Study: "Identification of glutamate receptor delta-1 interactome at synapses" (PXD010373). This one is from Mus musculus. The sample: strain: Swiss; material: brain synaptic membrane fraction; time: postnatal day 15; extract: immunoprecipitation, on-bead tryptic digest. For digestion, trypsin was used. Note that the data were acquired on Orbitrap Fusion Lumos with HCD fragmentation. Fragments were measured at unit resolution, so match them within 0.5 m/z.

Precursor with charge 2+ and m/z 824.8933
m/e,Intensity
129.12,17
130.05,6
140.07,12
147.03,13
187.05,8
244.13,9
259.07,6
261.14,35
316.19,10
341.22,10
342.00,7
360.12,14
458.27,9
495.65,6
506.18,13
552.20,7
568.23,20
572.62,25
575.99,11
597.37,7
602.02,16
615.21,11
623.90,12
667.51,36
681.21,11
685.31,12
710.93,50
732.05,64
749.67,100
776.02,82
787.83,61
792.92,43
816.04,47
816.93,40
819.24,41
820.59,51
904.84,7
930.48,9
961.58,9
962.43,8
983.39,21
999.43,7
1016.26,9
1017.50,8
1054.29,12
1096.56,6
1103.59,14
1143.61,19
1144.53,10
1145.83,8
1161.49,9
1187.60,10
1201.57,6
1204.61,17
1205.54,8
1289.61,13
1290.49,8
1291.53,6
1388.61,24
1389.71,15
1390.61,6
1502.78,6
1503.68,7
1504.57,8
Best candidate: ADEETSSVGREQVNK [firm, 99%]
Modifications: none | Molecular formula: C65H109N21O29 | Monoisotopic mass: 1647.7700 Da | Precursor error: +1.2 ppm | Share of listed intensity explained: 37% | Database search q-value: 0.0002 | Protein match: 5-azacytidine-induced protein 2 (Azi2, Q9QYP6) | Residues: 78-92 | Species: Mus musculus | Order not fixed by the main ion series: A1-D2, S6-V8, G9-E11
Labelled peaks:
* 129.12 = y1-H2O
* 147.03 = y1
* 187.05 = b2
* 244.13 = y2-NH3
* 261.14 = y2
* 316.19 = b3
* 360.12 = y3
* 552.20 = y10^2
* 615.21 = b6-H2O
* 667.51 = y12^2
* 732.05 = y13^2
* 816.04 = precursor-H2O^2
* 819.24 = b8
* 999.43 = y9-NH3
* 1103.59 = y10
* 1161.49 = b11
* 1187.60 = y11-NH3
* 1204.61 = y11
* 1205.54 = y11 iso1
* 1289.61 = b12
* 1290.49 = b12 iso1
* 1388.61 = b13
* 1389.71 = b13 iso1
* 1502.78 = b14
* 1503.68 = b14 iso1